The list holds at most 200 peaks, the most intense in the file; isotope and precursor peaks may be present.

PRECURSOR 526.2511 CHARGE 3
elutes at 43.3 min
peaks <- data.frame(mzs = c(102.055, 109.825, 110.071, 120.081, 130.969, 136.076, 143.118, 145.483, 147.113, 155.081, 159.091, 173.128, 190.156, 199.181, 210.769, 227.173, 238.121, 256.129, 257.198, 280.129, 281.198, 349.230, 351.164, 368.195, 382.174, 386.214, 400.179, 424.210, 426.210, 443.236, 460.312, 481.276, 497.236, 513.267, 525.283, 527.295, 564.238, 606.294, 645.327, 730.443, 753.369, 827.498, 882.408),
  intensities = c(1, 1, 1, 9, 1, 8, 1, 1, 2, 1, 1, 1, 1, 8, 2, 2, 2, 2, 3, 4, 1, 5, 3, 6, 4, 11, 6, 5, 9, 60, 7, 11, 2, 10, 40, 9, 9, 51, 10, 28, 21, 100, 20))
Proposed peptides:
#1 [-17.0265]-QAPASSGIEFYGPNR, probability 0.99
Precursor error: -0.2 ppm | Matched intensity: 47% | Backbone bonds with an ion: 7 of 14 | Measured neutral mass: 1575.731 Da | Order taken from the database: Q1-P3, S5-I8, P13-R15
Ions assigned:
immonium E: 102.055
immonium F: 120.081
immonium Y: 136.076
a2: 155.081
internal PAS: 256.129
b3: 280.129
b4: 351.164
y3: 386.214
internal PASSG: 400.179
y4-NH3: 426.210
y4: 443.236
internal PASSGI: 513.267
b7-H2O: 564.238
y5: 606.294
y6: 753.369
y7: 882.408

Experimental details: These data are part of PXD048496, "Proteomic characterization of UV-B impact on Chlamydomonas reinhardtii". Biological source: Chlamydomonas reinhardtii. Sample conditions: material: cells, membrane-enriched pellet; treatment: control (UV-B blocked); time: 16 h; medium: High Salt Medium. Digest: trypsin. What were the spectra measured on? Q Exactive HF.